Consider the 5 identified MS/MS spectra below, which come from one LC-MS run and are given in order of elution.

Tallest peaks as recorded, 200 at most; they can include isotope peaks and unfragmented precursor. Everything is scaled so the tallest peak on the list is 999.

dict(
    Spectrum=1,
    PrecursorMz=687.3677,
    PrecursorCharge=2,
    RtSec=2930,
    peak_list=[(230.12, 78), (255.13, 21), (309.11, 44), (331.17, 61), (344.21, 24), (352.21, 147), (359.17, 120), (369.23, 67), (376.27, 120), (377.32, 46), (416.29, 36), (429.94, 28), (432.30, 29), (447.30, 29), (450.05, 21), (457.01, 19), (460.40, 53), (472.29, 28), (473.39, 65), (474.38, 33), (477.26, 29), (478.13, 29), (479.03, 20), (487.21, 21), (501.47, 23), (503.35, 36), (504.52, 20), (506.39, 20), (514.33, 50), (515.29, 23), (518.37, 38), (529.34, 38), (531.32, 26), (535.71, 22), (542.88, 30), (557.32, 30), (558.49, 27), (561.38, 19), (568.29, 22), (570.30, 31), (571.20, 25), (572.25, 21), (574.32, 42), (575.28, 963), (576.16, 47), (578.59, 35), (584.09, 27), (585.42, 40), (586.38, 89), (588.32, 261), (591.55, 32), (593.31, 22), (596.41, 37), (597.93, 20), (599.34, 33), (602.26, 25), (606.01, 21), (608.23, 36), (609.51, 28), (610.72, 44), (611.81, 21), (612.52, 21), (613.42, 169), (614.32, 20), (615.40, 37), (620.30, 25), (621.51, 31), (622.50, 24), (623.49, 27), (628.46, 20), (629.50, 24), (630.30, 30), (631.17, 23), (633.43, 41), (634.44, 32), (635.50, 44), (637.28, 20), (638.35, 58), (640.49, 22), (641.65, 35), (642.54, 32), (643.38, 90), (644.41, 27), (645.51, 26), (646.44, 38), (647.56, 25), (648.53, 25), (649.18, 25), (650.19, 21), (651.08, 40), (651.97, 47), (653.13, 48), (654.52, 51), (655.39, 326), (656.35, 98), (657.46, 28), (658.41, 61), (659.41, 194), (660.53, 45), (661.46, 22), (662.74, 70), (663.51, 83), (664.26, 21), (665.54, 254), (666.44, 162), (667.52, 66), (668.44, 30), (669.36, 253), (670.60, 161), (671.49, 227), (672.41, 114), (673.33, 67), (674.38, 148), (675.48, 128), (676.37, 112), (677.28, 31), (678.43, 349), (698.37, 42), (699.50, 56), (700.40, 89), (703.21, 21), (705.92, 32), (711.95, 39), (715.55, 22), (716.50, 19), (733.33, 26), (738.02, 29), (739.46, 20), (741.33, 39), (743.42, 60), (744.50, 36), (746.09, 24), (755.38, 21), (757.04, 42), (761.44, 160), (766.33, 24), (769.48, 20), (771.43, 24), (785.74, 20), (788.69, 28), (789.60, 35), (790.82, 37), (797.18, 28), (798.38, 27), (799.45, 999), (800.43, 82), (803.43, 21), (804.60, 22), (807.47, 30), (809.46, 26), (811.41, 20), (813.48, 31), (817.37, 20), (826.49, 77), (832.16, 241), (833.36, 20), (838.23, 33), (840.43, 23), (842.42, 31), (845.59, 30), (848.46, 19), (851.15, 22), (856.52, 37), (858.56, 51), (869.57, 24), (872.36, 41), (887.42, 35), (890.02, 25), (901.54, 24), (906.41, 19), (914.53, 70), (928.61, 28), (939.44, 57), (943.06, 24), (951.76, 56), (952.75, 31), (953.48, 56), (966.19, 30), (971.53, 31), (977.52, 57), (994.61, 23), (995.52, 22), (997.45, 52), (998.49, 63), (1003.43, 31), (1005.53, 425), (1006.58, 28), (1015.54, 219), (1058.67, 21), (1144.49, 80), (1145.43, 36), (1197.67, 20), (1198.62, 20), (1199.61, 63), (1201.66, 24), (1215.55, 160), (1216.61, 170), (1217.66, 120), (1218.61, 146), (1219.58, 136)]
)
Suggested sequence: [TMT6plex]-ETDVSPFPPR
Posterior probability: 99%
Error: +1.4 ppm; Explained intensity: 34%; Cleavages seen: 8 of 9
Assignments: 352.21 is y3-NH3; 359.17 is b1; 369.23 is y3; 432.30 is a2; 557.32 is b3-H2O; 575.28 is b3; 576.16 is b3 13C; 613.42 is y5; 614.32 is y5 13C; 674.38 is b4; 678.43 is parent-H2O 2+; 700.40 is y6; 743.42 is b5-H2O; 744.50 is b5-H2O 13C; 761.44 is b5; 799.45 is y7; 800.43 is y7 13C; 840.43 is b6-H2O; 858.56 is b6; 914.53 is y8; 1005.53 is b7; 1006.58 is b7 13C; 1015.54 is y9; 1199.61 is b9

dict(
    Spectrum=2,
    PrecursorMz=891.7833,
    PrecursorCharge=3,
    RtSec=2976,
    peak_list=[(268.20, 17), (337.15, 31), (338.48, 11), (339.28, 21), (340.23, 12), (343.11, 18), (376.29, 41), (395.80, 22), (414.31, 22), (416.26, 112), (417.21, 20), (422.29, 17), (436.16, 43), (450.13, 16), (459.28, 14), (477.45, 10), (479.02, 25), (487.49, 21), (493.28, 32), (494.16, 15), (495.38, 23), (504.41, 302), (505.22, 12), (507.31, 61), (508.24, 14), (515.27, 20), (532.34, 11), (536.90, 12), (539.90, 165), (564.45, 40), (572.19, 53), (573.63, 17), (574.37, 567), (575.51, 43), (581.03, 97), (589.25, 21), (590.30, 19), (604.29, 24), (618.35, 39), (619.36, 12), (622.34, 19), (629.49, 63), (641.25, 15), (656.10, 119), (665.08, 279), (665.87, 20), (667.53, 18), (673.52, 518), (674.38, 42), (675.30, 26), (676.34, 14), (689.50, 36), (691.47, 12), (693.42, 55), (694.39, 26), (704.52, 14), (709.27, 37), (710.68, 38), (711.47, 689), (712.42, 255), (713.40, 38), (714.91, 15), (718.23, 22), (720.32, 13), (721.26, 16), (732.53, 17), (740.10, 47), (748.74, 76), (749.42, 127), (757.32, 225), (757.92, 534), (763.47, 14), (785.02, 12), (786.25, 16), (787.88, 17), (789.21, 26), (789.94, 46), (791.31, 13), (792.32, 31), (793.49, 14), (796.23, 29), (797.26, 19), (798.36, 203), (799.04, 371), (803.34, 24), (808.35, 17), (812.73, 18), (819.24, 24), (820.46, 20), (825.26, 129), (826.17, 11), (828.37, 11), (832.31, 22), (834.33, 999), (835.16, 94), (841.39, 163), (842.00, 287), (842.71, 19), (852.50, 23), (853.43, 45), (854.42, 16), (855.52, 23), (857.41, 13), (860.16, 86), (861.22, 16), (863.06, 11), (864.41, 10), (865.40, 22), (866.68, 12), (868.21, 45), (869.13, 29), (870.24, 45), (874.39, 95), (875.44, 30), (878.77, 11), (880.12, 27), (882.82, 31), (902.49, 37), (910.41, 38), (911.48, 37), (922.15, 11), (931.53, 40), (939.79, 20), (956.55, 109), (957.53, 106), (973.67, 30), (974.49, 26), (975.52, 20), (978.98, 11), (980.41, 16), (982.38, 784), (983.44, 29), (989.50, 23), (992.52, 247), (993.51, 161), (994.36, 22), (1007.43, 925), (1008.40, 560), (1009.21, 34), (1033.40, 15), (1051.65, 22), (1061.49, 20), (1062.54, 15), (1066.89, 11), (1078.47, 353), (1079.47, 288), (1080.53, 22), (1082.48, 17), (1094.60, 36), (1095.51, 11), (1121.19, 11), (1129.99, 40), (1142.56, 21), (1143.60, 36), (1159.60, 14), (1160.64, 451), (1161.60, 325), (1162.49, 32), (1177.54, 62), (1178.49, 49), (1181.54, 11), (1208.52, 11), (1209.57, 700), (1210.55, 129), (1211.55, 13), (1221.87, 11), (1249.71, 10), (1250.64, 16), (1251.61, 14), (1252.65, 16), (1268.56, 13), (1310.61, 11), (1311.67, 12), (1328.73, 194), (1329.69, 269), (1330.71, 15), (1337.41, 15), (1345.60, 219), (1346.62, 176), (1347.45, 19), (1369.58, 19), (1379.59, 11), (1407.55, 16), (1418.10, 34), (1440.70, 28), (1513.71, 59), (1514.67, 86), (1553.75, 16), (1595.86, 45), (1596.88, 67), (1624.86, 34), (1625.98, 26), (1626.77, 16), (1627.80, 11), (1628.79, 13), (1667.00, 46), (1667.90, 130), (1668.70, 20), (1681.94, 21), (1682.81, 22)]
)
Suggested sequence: [TMT6plex]-GEPPTPPSPAPAPAVAPGGSSESSSGR
Posterior probability: 99%
Error: +1.3 ppm; Explained intensity: 57%; Cleavages seen: 12 of 26
Assignments: 416.26 is b2; 417.21 is b2 13C; 493.28 is y5; 504.41 is y11 2+; 539.90 is y12 2+; 581.03 is b10 2+ or y13-NH3 2+; 589.25 is y13 2+; 604.29 is y6-H2O; 665.08 is b12 2+ or y15-NH3 2+; 673.52 is y15 2+; 693.42 is b5-H2O; 694.39 is b5-H2O 13C; 709.27 is y7; 711.47 is b5; 712.42 is b5 13C; 757.32 is y17 2+; 798.36 is b15 2+; 834.33 is b16 2+; 841.39 is y19 2+; 853.43 is y9; 854.42 is y9 13C; 910.41 is y10; 982.38 is y22 2+; 989.50 is y11-H2O; 992.52 is b8; 993.51 is b8 13C; 1007.43 is y11; 1008.40 is y11 13C; 1078.47 is y12; 1079.47 is y12 13C; 1142.56 is b10-H2O; 1160.64 is b10; 1161.60 is b10 13C; 1177.54 is y13; 1178.49 is y13 13C; 1328.73 is b12; 1345.60 is y15; 1346.62 is y15 13C; 1513.71 is y17; 1595.86 is b15; 1667.00 is b16; 1681.94 is y19; 1682.81 is y19 13C

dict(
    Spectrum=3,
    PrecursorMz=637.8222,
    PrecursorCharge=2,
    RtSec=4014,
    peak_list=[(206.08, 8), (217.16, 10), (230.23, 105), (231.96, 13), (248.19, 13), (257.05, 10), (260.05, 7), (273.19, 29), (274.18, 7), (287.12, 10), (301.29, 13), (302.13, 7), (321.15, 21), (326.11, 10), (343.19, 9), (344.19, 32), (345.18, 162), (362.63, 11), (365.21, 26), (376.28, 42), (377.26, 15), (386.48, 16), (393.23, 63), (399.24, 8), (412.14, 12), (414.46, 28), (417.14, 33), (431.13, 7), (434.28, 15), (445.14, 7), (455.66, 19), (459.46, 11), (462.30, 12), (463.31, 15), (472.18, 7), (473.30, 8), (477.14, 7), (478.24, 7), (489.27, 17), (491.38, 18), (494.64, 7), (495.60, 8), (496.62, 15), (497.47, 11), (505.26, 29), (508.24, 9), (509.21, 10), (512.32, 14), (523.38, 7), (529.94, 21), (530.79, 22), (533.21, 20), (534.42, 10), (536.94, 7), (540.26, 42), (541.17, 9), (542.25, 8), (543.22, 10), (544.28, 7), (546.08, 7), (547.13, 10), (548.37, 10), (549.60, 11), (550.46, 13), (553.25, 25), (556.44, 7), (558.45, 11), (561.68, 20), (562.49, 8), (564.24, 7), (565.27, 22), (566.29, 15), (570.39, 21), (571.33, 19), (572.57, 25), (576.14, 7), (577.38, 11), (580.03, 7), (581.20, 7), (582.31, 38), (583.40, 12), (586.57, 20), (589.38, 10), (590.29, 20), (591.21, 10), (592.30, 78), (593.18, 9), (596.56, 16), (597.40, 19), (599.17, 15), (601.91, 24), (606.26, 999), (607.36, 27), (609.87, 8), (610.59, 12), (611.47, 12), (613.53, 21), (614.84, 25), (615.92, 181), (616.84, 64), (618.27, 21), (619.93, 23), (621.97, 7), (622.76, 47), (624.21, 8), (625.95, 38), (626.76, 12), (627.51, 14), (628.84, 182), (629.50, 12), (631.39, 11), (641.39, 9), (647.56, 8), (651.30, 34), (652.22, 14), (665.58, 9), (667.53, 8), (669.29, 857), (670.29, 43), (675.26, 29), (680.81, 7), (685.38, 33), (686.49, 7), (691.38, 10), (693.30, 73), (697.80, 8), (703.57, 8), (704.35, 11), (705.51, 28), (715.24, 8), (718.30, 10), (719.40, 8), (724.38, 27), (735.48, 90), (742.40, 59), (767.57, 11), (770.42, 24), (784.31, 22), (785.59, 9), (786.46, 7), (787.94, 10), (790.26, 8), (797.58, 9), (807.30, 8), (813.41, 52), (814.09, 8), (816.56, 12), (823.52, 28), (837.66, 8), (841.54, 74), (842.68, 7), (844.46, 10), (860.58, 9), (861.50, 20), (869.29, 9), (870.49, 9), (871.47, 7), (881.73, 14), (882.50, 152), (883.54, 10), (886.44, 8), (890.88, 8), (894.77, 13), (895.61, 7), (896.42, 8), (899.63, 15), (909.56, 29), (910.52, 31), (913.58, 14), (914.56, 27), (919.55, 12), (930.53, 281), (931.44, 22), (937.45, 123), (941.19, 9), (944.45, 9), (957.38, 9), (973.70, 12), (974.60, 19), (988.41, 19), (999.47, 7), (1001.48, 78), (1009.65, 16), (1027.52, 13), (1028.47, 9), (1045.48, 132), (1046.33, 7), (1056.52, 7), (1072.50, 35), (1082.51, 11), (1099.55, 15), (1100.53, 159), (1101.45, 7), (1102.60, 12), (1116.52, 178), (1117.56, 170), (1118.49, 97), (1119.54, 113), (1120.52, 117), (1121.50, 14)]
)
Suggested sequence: [TMT6plex]-GGFDSPFYR
Posterior probability: 99%
Error: +0.3 ppm; Explained intensity: 38%; Cleavages seen: 6 of 8
Assignments: 321.15 is y2-NH3; 344.19 is b2; 565.27 is y4-NH3; 582.31 is y4; 583.40 is y4 13C; 606.26 is b4; 607.36 is b4 13C; 628.84 is parent-H2O 2+; 651.30 is y5-H2O; 652.22 is y5-H2O 13C; 669.29 is y5; 670.29 is y5 13C; 675.26 is b5-H2O; 693.30 is b5; 784.31 is y6; 937.45 is b7; 1072.50 is a8; 1100.53 is b8; 1101.45 is b8 13C

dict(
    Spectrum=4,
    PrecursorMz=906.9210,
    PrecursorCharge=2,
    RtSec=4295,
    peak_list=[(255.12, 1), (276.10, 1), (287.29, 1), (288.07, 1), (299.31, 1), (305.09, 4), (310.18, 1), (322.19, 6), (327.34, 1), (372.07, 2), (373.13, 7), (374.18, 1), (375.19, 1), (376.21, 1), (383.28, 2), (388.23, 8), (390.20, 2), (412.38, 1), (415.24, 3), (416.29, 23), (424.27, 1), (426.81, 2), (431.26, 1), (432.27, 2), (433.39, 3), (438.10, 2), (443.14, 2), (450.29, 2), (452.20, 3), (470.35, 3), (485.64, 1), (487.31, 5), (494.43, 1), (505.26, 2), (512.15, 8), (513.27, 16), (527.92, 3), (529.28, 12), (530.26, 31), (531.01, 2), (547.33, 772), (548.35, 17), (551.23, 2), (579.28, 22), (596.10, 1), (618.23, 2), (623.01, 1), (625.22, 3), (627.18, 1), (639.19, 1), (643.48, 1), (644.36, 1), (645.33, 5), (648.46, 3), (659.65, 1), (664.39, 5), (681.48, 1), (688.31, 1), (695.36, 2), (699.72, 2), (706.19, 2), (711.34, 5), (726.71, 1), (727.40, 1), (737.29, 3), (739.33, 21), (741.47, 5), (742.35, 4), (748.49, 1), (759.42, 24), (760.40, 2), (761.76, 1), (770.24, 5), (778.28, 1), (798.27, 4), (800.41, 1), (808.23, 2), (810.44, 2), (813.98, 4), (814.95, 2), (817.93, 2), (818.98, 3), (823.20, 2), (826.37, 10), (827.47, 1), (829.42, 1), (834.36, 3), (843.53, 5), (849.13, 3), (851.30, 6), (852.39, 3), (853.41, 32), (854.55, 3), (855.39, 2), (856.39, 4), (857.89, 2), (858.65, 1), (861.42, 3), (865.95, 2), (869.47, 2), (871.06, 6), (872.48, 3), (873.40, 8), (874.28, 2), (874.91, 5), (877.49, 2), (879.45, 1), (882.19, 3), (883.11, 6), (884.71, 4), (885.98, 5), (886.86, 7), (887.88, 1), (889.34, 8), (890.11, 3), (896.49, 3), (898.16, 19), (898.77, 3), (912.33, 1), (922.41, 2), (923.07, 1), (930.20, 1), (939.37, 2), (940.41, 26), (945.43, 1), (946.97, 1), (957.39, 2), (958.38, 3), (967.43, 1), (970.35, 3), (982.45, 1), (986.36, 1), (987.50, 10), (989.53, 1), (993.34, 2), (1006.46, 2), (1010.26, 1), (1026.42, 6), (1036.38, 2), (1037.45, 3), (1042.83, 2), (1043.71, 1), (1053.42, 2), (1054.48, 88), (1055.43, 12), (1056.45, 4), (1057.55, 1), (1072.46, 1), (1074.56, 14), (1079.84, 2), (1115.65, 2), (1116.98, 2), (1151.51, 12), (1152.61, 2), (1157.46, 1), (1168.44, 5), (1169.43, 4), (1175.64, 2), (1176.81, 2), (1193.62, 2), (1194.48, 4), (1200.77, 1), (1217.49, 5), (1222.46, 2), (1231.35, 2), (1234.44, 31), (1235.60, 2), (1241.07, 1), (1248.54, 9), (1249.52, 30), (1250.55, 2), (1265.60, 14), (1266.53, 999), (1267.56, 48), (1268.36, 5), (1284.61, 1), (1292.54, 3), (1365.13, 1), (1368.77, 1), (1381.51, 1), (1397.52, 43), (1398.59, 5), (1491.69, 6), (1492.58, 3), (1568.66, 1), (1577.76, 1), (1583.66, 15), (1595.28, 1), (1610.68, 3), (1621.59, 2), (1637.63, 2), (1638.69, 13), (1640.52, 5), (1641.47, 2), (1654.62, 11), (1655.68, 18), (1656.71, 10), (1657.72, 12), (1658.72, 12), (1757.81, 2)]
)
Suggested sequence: [TMT6plex]-WYC[Carbamidomethyl]SNNPDPQFR
Posterior probability: 99%
Error: +1.2 ppm; Explained intensity: 77%; Cleavages seen: 6 of 11
Assignments: 416.29 is b1; 530.26 is y4-NH3; 547.33 is y4; 548.35 is y4 13C; 579.28 is b2; 739.33 is b3; 759.42 is y6; 760.40 is y6 13C; 940.41 is b5; 1054.48 is b6; 1055.43 is b6 13C; 1234.44 is y10; 1235.60 is y10 13C; 1249.52 is b8-NH3; 1250.55 is b8-NH3 13C; 1266.53 is b8; 1267.56 is b8 13C; 1397.52 is y11; 1398.59 is y11 13C

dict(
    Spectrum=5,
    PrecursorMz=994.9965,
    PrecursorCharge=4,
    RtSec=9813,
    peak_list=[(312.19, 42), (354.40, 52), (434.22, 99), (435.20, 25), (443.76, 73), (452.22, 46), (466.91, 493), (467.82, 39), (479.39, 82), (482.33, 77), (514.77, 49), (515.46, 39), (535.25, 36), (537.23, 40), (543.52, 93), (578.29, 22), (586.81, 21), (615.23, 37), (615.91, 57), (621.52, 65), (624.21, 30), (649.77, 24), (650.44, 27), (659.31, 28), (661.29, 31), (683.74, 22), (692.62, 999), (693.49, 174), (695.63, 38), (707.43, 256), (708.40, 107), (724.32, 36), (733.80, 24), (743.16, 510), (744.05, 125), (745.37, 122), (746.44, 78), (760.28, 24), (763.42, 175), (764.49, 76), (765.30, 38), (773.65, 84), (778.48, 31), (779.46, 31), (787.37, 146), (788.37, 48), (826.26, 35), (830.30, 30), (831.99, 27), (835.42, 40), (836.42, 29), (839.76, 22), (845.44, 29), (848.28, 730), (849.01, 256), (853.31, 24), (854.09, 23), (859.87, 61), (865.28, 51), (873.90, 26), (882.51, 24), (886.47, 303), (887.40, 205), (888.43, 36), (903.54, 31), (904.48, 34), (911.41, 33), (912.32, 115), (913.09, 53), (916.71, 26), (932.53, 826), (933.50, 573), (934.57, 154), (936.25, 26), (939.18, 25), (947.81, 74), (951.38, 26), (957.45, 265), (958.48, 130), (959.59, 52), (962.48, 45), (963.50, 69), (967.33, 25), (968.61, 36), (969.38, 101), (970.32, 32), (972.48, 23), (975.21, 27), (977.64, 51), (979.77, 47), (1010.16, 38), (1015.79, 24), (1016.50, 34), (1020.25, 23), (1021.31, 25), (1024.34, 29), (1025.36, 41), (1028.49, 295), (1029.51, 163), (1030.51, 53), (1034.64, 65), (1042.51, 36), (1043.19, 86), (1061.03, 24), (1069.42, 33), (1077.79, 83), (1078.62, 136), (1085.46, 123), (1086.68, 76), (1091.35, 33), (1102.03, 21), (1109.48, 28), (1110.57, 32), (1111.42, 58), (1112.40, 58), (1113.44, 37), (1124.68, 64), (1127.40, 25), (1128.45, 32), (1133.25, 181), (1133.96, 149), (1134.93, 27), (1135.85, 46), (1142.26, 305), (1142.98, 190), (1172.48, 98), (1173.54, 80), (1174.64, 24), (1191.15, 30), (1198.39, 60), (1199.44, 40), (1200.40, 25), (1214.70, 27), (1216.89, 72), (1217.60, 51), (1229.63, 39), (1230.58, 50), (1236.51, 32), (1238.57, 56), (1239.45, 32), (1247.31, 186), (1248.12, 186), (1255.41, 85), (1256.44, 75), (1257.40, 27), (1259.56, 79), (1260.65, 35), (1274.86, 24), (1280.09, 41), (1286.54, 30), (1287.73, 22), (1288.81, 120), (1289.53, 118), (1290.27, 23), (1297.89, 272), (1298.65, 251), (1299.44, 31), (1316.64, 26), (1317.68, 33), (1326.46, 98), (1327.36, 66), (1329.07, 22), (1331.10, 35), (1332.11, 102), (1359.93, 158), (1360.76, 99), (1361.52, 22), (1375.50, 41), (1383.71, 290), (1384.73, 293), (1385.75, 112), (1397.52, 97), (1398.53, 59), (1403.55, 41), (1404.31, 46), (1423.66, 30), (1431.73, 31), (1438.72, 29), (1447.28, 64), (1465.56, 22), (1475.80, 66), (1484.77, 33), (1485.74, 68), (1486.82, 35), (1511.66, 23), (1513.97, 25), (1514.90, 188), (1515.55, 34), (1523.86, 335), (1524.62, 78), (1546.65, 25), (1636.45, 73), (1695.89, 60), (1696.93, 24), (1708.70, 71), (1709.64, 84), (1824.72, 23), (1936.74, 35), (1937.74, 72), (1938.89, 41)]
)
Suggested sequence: [TMT6plex]-GSYSYVAAGSSGNDYDLM[Oxidation]AQPITPGPSIPGAPQPIPR
Posterior probability: 98%
Error: +1.3 ppm; Explained intensity: 51%; Cleavages seen: 21 of 36
Assignments: 466.91 is y9 2+; 479.39 is b7 2+; 482.33 is y4; 537.23 is b3; 624.21 is b4; 692.62 is y14 2+; 707.43 is y6; 708.40 is y6 13C; 743.16 is y15 2+; 778.48 is y7; 787.37 is b5; 788.37 is b5 13C; 835.42 is y8; 848.28 is y17 2+; 886.47 is b6; 887.40 is b6 13C; 912.32 is y18 2+ or b16 2+; 932.53 is y9; 933.50 is y9 13C; 957.45 is b7; 958.48 is b7 13C; 1028.49 is b8; 1029.51 is b8 13C; 1077.79 is y21 2+; 1085.46 is b9; 1133.25 is b20-H2O 2+; 1142.26 is b20 2+; 1172.48 is b10; 1173.54 is b10 13C; 1229.63 is y12; 1247.31 is b22 2+; 1259.56 is b11; 1260.65 is b11 13C; 1288.81 is b23-H2O 2+; 1297.89 is b23 2+; 1316.64 is b12; 1359.93 is y26 2+; 1383.71 is y14; 1384.73 is y14 13C; 1484.77 is y15; 1708.70 is b15; 1709.64 is b15 13C

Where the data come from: Sample origin: Homo sapiens. Experimental condition: run type: fraction series; strain: Jurkat; material: cells; health: T-cell acute lymphoblastic leukemia cell line; time: 4 hours; tmt channels: vehicle (DMSO) x3, ALV1 1 µM, ALV2 1 µM; fraction: 3. The peptides come from proteins digested with trypsin. Instrument: Orbitrap Fusion Lumos (fragmentation by CID). Fragments were measured at unit resolution, so match them within 0.5 m/z.